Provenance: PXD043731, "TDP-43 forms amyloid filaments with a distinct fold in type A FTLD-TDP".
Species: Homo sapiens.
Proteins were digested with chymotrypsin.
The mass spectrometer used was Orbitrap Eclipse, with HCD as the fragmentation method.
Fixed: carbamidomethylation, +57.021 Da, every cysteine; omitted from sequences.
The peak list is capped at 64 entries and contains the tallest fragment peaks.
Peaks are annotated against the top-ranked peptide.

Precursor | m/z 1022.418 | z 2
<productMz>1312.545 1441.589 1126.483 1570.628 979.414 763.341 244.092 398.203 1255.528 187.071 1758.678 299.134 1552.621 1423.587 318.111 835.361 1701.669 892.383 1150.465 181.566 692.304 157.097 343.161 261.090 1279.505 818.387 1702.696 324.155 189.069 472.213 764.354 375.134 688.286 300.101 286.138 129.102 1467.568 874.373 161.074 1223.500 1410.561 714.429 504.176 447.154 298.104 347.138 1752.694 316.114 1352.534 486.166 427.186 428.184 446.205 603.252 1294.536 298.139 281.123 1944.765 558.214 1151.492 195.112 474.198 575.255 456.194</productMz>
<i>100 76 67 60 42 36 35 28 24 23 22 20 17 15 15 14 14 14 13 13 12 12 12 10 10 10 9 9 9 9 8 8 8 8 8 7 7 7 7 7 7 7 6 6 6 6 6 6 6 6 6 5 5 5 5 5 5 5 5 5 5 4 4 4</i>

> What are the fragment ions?
  129.102 a2
  157.097 b2
  161.074 internal GM-CO
  187.071 internal GE
  189.069 internal GM
  244.092 internal GEG
  261.090 internal ME
  286.138 b3
  298.104 internal EEG-H2O
  300.101 internal EGM-H2O
  316.114 internal EEG
  318.111 internal EGM
  343.161 b4
  375.134 internal GEGM
  446.205 a5
  447.154 internal EGME
  456.194 b5-H2O
  472.213 internal ARED
  474.198 b5
  603.252 b6
  692.304 y6
  763.341 y7
  874.373 y8-H2O
  892.383 y8
  979.414 y9
  1126.483 y10
  1255.528 y11
  1294.536 y12-H2O
  1312.545 y12
  1352.534 b13
  1423.587 y13-H2O
  1441.589 y13
  1552.621 y14-H2O
  1570.628 y14
  1701.669 y15
  1752.694 b16
  1758.678 y16
  1944.765 y18

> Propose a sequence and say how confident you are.
VGEGMEEGEFSEAREDMAA
Chance of being right: 0.99

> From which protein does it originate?
Tubulin alpha-1A chain (TUBA1A, Q71U36), residues 409 to 427 (shared; other genes: 3).

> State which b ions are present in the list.
b2, b3, b4, b5, b6, b13 and b16.

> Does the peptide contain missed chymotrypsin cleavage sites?
Cleavage was missed after F10, for a total of 1.